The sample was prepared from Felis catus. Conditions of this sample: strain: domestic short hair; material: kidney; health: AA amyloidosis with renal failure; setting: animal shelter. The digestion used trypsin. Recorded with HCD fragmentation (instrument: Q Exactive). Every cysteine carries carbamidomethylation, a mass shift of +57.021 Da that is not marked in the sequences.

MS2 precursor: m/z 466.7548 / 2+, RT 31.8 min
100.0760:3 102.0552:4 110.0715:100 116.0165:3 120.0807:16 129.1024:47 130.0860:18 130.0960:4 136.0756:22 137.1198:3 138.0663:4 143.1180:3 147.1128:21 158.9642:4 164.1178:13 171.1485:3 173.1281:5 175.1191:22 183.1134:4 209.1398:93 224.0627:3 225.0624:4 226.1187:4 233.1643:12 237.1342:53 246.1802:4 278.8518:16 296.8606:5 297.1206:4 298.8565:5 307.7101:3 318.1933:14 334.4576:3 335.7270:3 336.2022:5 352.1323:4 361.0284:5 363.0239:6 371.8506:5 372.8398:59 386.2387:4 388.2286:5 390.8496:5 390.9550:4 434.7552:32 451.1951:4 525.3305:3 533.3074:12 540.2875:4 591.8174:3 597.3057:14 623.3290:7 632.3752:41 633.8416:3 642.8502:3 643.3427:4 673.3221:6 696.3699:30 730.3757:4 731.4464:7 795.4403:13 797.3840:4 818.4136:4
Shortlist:
1. HVVFGM[+15.9949]VK, secure
Monoisotopic mass: 931.4950 Da; Precursor error: +0.1 ppm; Explained intensity: 65%; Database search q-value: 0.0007
Fragment annotation:
147.1128: y1
246.1802: y2
597.3057: y5
696.3699: y6
795.4403: y7
237.1342: b2
336.2022: b3
540.2875: b5
129.1024: y1-H2O
130.0860: y1-NH3
386.2387: y4-CH4SO
533.3074: y5-CH4SO
632.3752: y6-CH4SO
731.4464: y7-CH4SO
318.1933: b3-H2O
623.3290: b6-CH4SO
209.1398: a2
434.7552: precursor-CH4SO²⁺
352.1323: internal FGM[+15.9949]
110.0715: imm. H
120.0807: imm. F